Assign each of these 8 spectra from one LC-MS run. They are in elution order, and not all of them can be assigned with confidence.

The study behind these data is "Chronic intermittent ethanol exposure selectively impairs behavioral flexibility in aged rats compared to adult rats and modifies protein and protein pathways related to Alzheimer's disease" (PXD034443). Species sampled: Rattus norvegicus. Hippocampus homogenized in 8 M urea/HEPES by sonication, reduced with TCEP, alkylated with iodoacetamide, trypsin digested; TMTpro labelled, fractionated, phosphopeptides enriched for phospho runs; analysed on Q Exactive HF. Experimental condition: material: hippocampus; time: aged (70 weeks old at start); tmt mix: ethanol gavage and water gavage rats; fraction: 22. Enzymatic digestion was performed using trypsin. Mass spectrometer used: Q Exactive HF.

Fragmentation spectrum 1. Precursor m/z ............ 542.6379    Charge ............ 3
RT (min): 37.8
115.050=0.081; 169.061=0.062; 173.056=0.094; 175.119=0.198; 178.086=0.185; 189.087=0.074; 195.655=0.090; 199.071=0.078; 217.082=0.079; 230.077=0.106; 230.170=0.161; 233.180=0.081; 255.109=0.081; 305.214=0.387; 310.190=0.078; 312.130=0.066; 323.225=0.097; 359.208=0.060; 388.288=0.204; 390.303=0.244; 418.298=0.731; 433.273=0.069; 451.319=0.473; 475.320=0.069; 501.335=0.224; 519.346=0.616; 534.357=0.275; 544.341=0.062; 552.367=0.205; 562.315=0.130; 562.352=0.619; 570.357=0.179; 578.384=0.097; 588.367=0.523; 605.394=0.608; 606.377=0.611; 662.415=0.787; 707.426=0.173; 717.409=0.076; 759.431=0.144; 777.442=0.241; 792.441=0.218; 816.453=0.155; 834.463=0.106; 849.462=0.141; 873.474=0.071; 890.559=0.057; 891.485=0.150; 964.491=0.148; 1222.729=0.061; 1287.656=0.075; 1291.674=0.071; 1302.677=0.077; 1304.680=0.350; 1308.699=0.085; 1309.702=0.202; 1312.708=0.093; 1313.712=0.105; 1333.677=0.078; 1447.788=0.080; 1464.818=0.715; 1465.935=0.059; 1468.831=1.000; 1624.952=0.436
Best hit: [TMTpro]-ITSEGGDGAT[Dehydrated]K[TMTpro]
Conf.: 0.85
Error: +0.1 ppm
Source protein: Neurofilament medium polypeptide (Nefm, P12839)
Protein's organism: Rattus norvegicus
Explained peaks:
  662.42 y4
  418.30 b1
  519.35 b2
  606.38 b3
  605.39 y3
  588.37 b3-18
  451.32 y1
  305.21 cleaved tag
  534.36 y2
  390.30 a1
  777.44 y5
  501.34 b2-18
  792.44 b5
  816.45 y6-18
  891.49 y7
  964.49 b7
  759.43 y5-18
  849.46 b6
  230.08 int GGD
  834.46 y6
  578.38 a3
  173.06 int GD
  115.05 int GG
  217.08 int SE
  199.07 int SE-18
  717.41 b4-18
  189.09 int TS
  873.47 y7-18

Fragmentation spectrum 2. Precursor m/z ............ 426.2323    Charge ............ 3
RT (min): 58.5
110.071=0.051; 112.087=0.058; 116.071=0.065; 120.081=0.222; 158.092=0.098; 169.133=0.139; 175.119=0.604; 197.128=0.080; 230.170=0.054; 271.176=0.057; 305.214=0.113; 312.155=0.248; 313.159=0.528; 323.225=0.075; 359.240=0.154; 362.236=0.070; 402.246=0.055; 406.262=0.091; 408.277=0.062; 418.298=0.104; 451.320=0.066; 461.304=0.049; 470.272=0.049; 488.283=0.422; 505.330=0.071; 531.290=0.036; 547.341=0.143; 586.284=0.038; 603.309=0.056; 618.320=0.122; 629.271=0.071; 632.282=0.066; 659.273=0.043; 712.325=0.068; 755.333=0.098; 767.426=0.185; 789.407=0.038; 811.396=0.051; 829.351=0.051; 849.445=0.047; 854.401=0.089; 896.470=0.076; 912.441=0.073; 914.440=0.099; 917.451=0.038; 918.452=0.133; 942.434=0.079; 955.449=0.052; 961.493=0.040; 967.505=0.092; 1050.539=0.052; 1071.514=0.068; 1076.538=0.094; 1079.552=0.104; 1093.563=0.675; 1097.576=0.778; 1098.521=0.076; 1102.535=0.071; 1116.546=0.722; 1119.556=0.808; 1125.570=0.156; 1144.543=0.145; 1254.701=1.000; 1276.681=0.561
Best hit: [TMTpro]-TVFDEAIR plus a sodium ion in place of a proton (+21.982 Da), site not determined
Conf.: 0.90
Explained peaks:
  175.12 y1
  1276.68 prec
  488.28 y4
  120.08 immonium F
  359.24 y3
  918.45 b5
  305.21 cleaved tag
  158.09 y1-17
  755.33 y6-17
  406.26 b1
  854.40 y7-17
  505.33 b2
  112.09 immonium R-17
  271.18 y2-17
  470.27 y4-18
  789.41 b4

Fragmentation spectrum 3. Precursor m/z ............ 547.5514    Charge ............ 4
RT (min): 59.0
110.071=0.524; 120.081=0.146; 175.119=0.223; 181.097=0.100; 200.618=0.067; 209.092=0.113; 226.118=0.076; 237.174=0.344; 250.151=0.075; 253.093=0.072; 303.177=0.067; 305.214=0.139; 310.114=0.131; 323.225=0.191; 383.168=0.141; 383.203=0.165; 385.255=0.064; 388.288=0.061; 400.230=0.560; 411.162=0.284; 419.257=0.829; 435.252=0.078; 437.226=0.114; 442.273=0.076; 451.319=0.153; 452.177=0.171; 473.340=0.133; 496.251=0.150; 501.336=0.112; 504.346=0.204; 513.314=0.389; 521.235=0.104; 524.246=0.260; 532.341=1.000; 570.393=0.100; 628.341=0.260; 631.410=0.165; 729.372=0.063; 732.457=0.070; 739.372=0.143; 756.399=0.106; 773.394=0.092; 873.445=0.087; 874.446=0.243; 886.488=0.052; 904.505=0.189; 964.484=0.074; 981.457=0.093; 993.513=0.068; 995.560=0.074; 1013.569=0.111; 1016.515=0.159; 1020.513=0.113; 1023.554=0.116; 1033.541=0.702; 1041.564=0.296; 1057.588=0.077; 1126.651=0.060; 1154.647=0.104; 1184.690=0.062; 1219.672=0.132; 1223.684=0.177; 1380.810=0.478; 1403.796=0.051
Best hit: [TMTpro]-NLVTGDHIPT[Dehydrated]PQDLPQR
Conf.: 0.85
Error: -0.2 ppm
Source protein: Alpha-endosulfine (Ensa, P60841)
Protein's organism: Rattus norvegicus
Explained peaks:
  532.34 b2
  419.26 b1
  1033.54 y9
  400.23 y3
  110.07 immonium H
  513.31 y4
  1041.56 b7
  411.16 int TGDH
  628.34 y5
  175.12 y1
  504.35 a2
  904.51 b6
  383.20 y3-17
  631.41 b3
  1016.52 y9-17
  739.37 y6-17
  305.21 cleaved tag
  310.11 int GDH
  1023.55 b7-18
  1013.57 a7
  756.40 y6
  1154.65 b8
  521.24 int PT[Dehydrated]PQD
  181.10 int PT[Dehydrated]
  226.12 int PQ
  253.09 int DH
  732.46 b4
  303.18 y2
  200.62 y3^2
  1126.65 a8
  886.49 b6-18

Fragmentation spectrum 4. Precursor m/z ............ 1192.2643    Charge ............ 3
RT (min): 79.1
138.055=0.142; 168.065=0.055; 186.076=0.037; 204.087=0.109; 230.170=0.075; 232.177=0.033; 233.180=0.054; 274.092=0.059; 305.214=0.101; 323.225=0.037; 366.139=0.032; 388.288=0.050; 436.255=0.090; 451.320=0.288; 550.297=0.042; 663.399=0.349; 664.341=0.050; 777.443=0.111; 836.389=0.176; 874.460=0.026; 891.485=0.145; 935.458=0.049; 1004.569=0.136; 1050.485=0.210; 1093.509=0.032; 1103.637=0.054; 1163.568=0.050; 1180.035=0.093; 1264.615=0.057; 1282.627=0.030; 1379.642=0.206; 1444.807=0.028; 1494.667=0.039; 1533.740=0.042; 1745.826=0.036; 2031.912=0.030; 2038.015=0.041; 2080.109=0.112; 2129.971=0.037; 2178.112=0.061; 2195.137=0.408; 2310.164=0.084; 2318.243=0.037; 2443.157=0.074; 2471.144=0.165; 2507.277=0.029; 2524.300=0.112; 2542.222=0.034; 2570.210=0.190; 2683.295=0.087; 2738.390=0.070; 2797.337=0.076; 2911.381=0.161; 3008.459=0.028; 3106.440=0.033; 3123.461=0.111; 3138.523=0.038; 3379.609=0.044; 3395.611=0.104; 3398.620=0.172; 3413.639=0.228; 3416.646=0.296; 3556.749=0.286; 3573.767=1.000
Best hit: [TMTpro]-MNNGDVDLTN[Deamidated]DRYSMVGGNLVINNPDK[TMTpro]
Conf.: 0.98
Error: +0.6 ppm
Source protein: Contactin-1 (Cntn1, Q63198)
Protein's organism: Rattus norvegicus
Explained peaks:
  663.40 y3
  451.32 y1
  1050.49 b7
  1379.64 b10
  836.39 b5
  891.49 y5
  1004.57 y6
  777.44 y4
  305.21 cleaved tag
  1180.04 b19^2
  436.26 b1
  2178.11 y17-18
  1264.62 b9
  1103.64 y7
  1163.57 b8
  664.34 b3
  935.46 b6
  550.30 b2
  1494.67 b11
  3106.44 b26-18
  2031.91 b15
  2507.28 y20-18
  3008.46 y25-17
  1444.81 y11
  874.46 y5-17

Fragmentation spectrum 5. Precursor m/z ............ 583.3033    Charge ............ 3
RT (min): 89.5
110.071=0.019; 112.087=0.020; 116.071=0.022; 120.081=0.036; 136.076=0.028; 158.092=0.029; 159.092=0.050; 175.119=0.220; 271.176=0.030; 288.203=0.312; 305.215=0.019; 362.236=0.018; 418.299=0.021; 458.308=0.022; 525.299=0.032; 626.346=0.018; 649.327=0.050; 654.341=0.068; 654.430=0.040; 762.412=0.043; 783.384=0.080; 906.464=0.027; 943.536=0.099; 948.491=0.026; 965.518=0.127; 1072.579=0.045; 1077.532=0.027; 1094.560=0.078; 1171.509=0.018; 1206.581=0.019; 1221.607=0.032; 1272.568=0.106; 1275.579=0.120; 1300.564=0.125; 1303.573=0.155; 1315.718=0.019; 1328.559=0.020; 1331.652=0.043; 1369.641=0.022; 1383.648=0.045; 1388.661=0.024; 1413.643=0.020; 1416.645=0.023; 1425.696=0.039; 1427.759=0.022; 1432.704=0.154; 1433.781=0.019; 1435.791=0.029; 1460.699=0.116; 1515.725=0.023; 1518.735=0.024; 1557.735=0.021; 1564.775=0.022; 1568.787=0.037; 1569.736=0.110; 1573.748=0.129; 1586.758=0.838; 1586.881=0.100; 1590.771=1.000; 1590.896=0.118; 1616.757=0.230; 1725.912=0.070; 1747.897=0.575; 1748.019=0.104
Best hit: [TMTpro]-GYEEWLLNEIR, carrying a sodium ion in place of a proton (+21.982 Da) at an undetermined site
Conf.: 0.90
Explained peaks:
  1747.90 prec
  288.20 y2
  175.12 y1
  1432.70 a9
  1460.70 b9
  943.54 y7
  1094.56 y8
  654.34 b3
  159.09 immonium W
  1331.65 b8
  525.30 b2
  271.18 y2-17
  158.09 y1-17
  136.08 immonium Y
  1077.53 y8-17
  1369.64 y10-17
  112.09 immonium R-17
  305.22 cleaved tag
  1206.58 y9-17
  362.24 b1
  626.35 a3

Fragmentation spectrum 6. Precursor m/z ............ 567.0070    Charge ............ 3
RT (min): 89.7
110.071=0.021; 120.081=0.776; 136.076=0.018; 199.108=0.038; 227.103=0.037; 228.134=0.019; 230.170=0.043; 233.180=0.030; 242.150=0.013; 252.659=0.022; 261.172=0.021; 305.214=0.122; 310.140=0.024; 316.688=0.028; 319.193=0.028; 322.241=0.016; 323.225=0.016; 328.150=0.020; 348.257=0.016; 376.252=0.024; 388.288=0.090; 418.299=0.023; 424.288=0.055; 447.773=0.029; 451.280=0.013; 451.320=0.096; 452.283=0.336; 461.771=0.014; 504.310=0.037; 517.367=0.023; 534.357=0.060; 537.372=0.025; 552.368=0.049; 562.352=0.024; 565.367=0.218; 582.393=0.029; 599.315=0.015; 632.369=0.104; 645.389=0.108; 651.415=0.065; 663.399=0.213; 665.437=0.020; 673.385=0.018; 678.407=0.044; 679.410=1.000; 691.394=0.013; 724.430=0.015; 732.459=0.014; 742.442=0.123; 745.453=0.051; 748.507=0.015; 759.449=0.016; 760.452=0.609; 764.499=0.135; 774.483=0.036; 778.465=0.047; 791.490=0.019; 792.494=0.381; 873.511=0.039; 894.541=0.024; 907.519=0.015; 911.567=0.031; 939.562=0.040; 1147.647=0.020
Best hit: [TMTpro]-FINLFPE[Dehydrated]TK[TMTpro]
Conf.: 0.85
Next best: [TMTpro]-FINLFPET[Dehydrated]K[TMTpro] (confidence 0.05)
Error: -0.6 ppm
Source protein: AP-2 complex subunit alpha (Ap2a1, A0A8I6A4J2)
Protein's organism: Rattus norvegicus
Explained peaks (best match):
  679.41 b3
  120.08 immonium F
  760.45 y4
  792.49 b4
  452.28 b1
  565.37 b2
  663.40 y3
  764.50 a4
  742.44 y4-18
  305.21 cleaved tag
  645.39 y3-18
  451.32 y1
  651.42 a3
  534.36 y2-18
  424.29 a1
  552.37 y2
  939.56 b5
  774.48 b4-18
  911.57 a5
  537.37 a2
  310.14 int PE[Dehydrated]T
  1147.65 b7
  228.13 int IN
  907.52 y5

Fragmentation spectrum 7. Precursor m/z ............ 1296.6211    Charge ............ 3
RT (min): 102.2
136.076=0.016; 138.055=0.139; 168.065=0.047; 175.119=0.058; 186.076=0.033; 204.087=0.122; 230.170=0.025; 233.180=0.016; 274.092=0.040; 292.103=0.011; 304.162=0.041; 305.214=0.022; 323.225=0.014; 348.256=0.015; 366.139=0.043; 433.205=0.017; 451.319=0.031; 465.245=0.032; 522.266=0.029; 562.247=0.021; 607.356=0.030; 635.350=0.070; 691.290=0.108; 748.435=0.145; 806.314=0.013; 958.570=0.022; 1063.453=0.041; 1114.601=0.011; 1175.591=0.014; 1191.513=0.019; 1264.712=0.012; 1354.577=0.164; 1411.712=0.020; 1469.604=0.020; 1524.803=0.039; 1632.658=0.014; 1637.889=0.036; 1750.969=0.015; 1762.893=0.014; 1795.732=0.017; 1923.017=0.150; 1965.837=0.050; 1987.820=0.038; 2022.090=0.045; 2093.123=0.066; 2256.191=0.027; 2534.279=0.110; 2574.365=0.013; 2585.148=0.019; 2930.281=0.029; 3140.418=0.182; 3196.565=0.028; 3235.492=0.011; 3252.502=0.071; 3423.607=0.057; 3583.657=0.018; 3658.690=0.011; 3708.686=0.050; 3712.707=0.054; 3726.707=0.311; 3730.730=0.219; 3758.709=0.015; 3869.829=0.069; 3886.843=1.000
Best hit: [TMTpro]-C[Carbamidomethyl]GILPISQESLILGDVAYYDYQGSLDEEEER with a sodium ion in place of a proton (+21.982 Da); the site is not settled
Conf.: 0.90
Source protein: Gamma-adducin (Add3, Q62847)
Protein's organism: Rattus norvegicus
Explained peaks:
  3140.42 y27
  1354.58 y11
  1923.02 b15
  748.44 b4
  2534.28 b20
  691.29 y5
  635.35 b3
  2093.12 b17
  175.12 y1
  3423.61 y30
  1965.84 y16
  2022.09 b16
  304.16 y2
  1063.45 y9
  1524.80 b11
  1637.89 b12
  465.25 b1
  607.36 a3
  2930.28 y25
  522.27 b2
  2256.19 b18
  958.57 b6
  305.21 cleaved tag
  562.25 y4
  1469.60 y12
  1411.71 b10
  1191.51 y10
  1795.73 y14
  433.21 y3
  136.08 immonium Y
  1750.97 b13
  1632.66 y13
  806.31 y6
  3235.49 y28-18

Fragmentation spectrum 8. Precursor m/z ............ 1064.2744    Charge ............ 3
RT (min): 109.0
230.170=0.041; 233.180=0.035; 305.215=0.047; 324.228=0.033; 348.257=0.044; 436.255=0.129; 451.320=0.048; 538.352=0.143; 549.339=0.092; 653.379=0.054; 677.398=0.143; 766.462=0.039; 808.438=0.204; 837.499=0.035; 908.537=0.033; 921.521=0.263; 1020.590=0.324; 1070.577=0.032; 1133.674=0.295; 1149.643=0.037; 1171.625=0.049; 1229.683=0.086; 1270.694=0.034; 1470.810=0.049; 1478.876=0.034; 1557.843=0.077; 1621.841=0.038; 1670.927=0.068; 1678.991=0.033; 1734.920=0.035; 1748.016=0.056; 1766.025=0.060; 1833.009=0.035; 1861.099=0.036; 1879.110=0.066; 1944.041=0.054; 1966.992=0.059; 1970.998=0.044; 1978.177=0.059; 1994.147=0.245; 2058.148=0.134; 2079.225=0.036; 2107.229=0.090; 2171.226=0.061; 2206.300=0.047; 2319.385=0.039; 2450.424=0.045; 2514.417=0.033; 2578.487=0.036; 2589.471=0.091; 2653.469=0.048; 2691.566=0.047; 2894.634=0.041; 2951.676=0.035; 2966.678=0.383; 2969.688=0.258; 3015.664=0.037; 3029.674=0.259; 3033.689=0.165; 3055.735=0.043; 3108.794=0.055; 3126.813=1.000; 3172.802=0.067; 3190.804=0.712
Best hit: no reliable match